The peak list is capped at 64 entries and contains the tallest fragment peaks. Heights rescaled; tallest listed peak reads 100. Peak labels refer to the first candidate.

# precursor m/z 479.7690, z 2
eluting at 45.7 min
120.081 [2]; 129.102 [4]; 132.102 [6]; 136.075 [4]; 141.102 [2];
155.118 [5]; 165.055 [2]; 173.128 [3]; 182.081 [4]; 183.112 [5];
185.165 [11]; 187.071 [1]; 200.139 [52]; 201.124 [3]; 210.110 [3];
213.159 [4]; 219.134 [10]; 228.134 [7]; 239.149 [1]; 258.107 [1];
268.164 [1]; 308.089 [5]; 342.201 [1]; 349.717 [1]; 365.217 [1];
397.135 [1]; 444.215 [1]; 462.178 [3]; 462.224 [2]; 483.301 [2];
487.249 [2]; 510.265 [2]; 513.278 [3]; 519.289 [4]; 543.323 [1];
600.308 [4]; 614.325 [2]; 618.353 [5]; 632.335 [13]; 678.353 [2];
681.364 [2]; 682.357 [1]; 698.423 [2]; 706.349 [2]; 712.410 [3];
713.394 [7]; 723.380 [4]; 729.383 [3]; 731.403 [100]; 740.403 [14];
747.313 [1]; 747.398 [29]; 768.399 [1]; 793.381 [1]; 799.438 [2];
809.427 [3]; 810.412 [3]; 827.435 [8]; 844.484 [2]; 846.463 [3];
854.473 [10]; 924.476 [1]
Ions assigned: y1 at 132.102, int(IV-CO) at 185.165, int(GE) at 187.071, a2 at 200.139, y2-H2O at 201.124, int(IV) at 213.159, y2 at 219.134, b2 at 228.134, int(AGE) at 258.107, b4 at 483.301, y6-H2O at 614.325, y6 at 632.335, a7 at 712.410, y7-H2O at 713.394, b7-NH3 at 723.380, y7 at 731.403, b7 at 740.403, a8 at 799.438, b8-H2O at 809.427, b8-NH3 at 810.412, b8 at 827.435, y8 at 844.484
Proposed sequence: NIVRAGESL, 0.99
Mods: none; Chemical formula: C40H71N13O14; Monoisotopic mass: 957.5243 Da; Share of listed intensity explained: 66%; Backbone bonds with an ion: 6 of 8; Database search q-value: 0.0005

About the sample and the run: The sample was obtained from Homo sapiens. Recorded for this sample: strain: CAMA-1; material: cell line; health: breast adenocarcinoma (HR+); treatment: abemaciclib. Measurement was carried out with no protease digestion. Instrument: LTQ FT.